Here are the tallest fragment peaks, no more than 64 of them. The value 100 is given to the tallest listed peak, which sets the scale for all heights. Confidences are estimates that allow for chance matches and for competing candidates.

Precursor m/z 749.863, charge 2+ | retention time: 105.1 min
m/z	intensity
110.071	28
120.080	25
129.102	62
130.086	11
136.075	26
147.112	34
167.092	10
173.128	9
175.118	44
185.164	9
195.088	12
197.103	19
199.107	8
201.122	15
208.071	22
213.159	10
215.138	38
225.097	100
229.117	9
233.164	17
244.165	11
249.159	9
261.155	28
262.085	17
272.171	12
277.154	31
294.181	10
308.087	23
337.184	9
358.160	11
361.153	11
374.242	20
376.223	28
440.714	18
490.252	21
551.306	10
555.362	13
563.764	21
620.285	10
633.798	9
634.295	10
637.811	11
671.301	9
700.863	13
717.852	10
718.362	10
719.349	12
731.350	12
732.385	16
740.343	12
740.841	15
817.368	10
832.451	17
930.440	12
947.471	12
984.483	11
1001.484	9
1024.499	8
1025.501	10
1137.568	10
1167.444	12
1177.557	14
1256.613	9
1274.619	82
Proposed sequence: SHPTEDLSTENLR 0.90
Molecular formula: C61H99N19O25
Species: Danio rerio
Measured neutral mass: 1497.711 Da
Order not shown by the fragments: S1-H2, T4-E5, L7-L12
Peak labels: immonium H (110.071), y1 (175.118), a2 (197.103), b2 (225.097), internal EDL (358.160), y11^2 (637.811), precursor-18^2 (740.841), y7 (832.451), y8-17 (930.440), y8 (947.471), y10 (1177.557), y11-18 (1256.613), y11 (1274.619)

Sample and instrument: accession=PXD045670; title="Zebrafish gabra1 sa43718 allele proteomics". organism=Danio rerio. Recorded for this sample: material: whole brain homogenate. Enzymatic digestion was performed using trypsin. Analysis was carried out on Q Exactive.